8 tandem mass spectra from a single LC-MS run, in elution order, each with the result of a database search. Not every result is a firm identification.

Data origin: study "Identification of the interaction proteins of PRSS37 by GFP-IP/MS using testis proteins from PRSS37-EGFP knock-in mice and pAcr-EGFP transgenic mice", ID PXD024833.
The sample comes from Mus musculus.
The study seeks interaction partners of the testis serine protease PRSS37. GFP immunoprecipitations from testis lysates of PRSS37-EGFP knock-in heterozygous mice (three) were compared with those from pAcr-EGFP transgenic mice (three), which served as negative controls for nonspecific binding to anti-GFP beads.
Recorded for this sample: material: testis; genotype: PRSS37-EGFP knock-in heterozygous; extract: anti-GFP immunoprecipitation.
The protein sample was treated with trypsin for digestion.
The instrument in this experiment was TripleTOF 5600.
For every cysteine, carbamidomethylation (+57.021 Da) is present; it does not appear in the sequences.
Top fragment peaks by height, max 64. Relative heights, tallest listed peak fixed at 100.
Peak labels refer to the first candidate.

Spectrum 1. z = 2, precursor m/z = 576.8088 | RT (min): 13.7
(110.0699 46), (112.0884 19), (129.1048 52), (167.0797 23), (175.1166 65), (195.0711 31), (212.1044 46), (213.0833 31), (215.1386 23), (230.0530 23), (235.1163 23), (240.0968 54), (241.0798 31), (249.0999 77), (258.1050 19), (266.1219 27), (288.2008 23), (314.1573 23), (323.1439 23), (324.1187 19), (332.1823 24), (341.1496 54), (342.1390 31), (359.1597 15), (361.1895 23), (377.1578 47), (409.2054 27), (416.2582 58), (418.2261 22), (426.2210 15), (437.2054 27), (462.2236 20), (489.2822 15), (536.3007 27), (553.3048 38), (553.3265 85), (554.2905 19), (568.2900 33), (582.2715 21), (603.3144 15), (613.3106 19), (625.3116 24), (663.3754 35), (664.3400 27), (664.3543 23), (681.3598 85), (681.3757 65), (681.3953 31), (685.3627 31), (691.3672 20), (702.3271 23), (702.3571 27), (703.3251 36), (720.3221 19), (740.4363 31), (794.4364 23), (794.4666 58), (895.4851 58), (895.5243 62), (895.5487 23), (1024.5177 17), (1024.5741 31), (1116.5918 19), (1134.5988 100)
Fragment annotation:
* 110.0699 = imm(H)
* 175.1166 = y1+
* 240.0968 = b2-H2O+
* 241.0798 = b2-NH3+
* 258.1050 = b2+
* 288.2008 = y2+
* 341.1496 = b3-H2O+
* 359.1597 = b3+
* 416.2582 = y3+
* 536.3007 = y4-NH3+
* 553.3265 = y4+
* 568.2900 = p-NH3++
* 664.3543 = y5-NH3+
* 681.3757 = y5+
* 720.3221 = b6-NH3+
* 794.4666 = y6+
* 895.5243 = y7+
Call: QETIQHQLR 0.99

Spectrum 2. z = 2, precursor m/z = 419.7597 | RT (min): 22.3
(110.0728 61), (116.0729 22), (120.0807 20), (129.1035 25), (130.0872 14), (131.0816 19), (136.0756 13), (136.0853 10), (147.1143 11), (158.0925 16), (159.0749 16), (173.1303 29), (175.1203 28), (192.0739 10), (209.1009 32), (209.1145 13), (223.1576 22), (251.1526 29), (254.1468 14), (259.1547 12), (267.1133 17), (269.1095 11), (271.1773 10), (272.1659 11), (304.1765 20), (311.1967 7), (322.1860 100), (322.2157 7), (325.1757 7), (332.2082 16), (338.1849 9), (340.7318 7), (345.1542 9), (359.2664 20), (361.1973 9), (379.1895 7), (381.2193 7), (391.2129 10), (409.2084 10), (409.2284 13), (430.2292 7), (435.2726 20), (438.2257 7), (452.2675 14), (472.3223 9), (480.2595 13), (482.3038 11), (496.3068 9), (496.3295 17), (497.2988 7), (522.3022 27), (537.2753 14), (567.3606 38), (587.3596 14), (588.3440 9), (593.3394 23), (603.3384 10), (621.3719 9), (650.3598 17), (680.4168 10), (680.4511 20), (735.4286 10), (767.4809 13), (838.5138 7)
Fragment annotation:
* 110.0728 = imm(H)
* 129.1035 = y1-H2O+
* 130.0872 = y1-NH3+
* 131.0816 = a2+
* 147.1143 = y1+
* 159.0749 = b2+
* 254.1468 = b3-H2O+
* 272.1659 = b3+
* 332.2082 = y6-NH3++
* 340.7318 = y6++
* 359.2664 = y3+
* 435.2726 = int. LAHL
* 452.2675 = a5+
* 480.2595 = b5+
* 496.3295 = y4+
* 567.3606 = y5+
* 593.3394 = b6+
* 680.4511 = y6+
* 767.4809 = y7+
* 838.5138 = p+
Call: ASLAHLVK 0.99

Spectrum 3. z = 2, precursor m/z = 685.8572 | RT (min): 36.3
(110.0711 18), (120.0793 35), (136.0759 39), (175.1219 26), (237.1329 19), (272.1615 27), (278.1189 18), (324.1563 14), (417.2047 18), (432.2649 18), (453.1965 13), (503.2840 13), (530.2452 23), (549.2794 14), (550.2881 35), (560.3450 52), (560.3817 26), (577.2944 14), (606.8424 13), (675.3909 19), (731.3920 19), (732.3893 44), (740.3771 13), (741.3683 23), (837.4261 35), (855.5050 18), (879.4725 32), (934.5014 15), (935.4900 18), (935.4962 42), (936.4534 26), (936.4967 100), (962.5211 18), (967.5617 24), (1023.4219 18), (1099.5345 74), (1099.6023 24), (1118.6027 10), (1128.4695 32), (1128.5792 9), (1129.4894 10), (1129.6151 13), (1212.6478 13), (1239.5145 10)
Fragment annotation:
* 120.0793 = imm(F)
* 136.0759 = imm(Y)
* 175.1219 = y1+
* 272.1615 = b3+
* 432.2649 = y4+
* 550.2881 = y10++
* 560.3450 = y5+
* 675.3909 = y6+
* 732.3893 = y7+
* 879.4725 = y8+
* 936.4967 = y9+
* 1099.5345 = y10+
* 1212.6478 = y11+
Call: SAIYGFGDKGSLR 0.99

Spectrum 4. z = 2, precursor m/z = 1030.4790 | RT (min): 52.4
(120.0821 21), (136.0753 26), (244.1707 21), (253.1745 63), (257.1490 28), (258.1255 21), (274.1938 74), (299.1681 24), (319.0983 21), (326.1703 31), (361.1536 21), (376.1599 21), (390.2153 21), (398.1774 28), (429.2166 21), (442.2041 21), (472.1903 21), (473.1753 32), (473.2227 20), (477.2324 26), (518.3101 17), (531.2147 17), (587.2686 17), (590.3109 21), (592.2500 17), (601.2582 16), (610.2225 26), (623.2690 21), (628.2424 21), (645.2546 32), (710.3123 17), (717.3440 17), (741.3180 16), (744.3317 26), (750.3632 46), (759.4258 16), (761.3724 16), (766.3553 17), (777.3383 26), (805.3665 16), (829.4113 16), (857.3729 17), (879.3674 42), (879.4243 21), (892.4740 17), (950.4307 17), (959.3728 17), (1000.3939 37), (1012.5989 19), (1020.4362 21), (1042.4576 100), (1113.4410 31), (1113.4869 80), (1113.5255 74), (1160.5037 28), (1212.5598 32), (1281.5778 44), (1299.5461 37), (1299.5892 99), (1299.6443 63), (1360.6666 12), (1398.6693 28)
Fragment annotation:
* 120.0821 = imm(F)
* 136.0753 = imm(Y)
* 361.1536 = int. CLS
* 376.1599 = int. FNN
* 390.2153 = y4+
* 442.2041 = int. NNNV
* 477.2324 = y5+
* 531.2147 = b5-NH3+
* 645.2546 = b6-NH3+
* 744.3317 = b7-NH3+
* 750.3632 = y7+
* 761.3724 = b7+
* 805.3665 = y15-NH3++
* 1042.4576 = y9+
* 1113.4869 = y10+
* 1212.5598 = y11+
* 1281.5778 = y12-H2O+
* 1299.5892 = y12+
* 1398.6693 = y13+
Call: TAFNNNVSVAYECLSASGR 0.90

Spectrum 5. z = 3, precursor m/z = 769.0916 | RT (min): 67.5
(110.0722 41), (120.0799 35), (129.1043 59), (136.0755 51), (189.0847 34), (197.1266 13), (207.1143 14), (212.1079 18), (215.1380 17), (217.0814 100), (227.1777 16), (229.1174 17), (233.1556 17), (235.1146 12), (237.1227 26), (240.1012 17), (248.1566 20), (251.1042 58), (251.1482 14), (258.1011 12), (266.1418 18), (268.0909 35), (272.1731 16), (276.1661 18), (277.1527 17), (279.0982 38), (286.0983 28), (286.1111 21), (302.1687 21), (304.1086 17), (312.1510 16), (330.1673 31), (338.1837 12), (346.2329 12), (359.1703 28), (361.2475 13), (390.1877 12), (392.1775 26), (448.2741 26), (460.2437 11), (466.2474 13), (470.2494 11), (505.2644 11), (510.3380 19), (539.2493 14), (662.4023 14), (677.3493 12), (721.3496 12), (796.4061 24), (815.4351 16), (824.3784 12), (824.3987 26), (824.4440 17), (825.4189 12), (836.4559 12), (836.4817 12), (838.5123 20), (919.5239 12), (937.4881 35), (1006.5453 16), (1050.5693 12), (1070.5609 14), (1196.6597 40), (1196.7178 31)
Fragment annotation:
* 110.0722 = imm(H)
* 120.0799 = imm(F)
* 136.0755 = imm(Y)
* 189.0847 = a2+
* 217.0814 = b2+
* 302.1687 = a3+
* 312.1510 = b3-H2O+
* 330.1673 = b3+
* 338.1837 = int. SLH
* 359.1703 = int. PNF
* 392.1775 = int. LDY
* 505.2644 = int. ILDY
* 510.3380 = y4+
* 539.2493 = int. DYLF
* 721.3496 = b6+
* 838.5123 = y8+
* 1196.6597 = y11+
Call: SEILDYLFKPNFGASLHILK 0.90

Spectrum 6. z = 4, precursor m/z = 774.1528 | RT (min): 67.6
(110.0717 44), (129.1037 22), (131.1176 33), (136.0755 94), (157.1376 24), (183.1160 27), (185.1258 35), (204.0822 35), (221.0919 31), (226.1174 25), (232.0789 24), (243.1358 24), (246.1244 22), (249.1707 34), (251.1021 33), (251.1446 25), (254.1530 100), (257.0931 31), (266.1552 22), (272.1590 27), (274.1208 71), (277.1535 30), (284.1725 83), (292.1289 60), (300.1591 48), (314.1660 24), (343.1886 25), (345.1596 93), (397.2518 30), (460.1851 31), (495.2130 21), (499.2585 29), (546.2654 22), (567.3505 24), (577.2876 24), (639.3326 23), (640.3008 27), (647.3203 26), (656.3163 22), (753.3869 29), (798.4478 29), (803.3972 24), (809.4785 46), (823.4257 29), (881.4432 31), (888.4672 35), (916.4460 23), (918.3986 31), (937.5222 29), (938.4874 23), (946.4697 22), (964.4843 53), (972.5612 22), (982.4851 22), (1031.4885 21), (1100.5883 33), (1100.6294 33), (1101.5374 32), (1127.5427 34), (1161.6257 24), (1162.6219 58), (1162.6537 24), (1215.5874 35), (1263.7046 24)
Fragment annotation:
* 110.0717 = imm(H)
* 129.1037 = y1-H2O+
* 136.0755 = imm(Y)
* 246.1244 = a2+
* 274.1208 = b2+
* 284.1725 = y2+
* 292.1289 = int. YGA
* 345.1596 = b3+
* 397.2518 = y3+
* 460.1851 = int. CAID
* 546.2654 = int. YPER
* 567.3505 = y5+
* 640.3008 = int. PEREQ
* 753.3869 = int. PEREQL
* 809.4785 = y7+
* 972.5612 = y8+
* 1100.6294 = y10+
Call: LCAIDYPEREQLQTIYGAYLEAVLHK 0.90

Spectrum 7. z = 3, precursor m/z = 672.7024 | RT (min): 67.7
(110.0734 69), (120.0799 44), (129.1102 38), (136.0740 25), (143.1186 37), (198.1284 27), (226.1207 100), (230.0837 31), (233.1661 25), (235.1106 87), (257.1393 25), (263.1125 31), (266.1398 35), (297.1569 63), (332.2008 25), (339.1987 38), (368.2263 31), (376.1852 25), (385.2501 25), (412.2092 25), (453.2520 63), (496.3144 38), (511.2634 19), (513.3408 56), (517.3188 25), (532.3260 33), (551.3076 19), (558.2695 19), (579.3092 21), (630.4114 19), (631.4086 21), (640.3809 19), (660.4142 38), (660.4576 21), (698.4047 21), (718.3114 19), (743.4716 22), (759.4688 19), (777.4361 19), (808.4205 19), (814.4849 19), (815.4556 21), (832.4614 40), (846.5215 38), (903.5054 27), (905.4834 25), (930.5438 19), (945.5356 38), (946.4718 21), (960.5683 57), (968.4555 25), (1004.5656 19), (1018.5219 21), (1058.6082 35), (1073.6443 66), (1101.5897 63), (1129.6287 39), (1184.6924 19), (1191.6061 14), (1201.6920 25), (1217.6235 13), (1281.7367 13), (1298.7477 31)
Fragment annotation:
* 120.0799 = imm(F)
* 339.1987 = int. LPQ
* 376.1852 = int. LDF
* 496.3144 = y4-NH3+
* 513.3408 = y4+
* 660.4142 = y5+
* 759.4688 = y6+
* 846.5215 = y7+
* 960.5683 = y8+
* 1073.6443 = y9+
* 1184.6924 = y10-NH3+
* 1201.6920 = y10+
* 1281.7367 = y11-NH3+
* 1298.7477 = y11+
Call: GDGLDFLPQLNSVFPLRK 0.90

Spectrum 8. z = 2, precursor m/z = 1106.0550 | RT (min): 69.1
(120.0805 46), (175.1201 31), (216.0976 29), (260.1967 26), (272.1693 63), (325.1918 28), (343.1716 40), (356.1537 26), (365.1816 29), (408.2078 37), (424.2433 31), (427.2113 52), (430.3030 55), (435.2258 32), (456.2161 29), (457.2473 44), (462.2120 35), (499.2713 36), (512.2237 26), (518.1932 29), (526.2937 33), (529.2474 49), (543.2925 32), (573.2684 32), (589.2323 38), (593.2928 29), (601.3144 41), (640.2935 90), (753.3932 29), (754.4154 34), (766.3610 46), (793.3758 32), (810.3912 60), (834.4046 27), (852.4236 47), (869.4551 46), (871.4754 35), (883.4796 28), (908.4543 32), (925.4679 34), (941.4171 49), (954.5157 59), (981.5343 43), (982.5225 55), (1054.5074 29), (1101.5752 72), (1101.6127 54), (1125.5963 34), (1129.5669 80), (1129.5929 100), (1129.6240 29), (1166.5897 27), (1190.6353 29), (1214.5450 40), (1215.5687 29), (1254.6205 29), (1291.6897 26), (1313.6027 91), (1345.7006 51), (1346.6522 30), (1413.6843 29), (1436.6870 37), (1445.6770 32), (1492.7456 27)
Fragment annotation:
* 120.0805 = imm(F)
* 260.1967 = y2+
* 430.3030 = y4+
* 1125.5963 = y10+
* 1254.6205 = y11+
Call: ILGSEELSQEACM(+15.99)AFVAVLK 0.60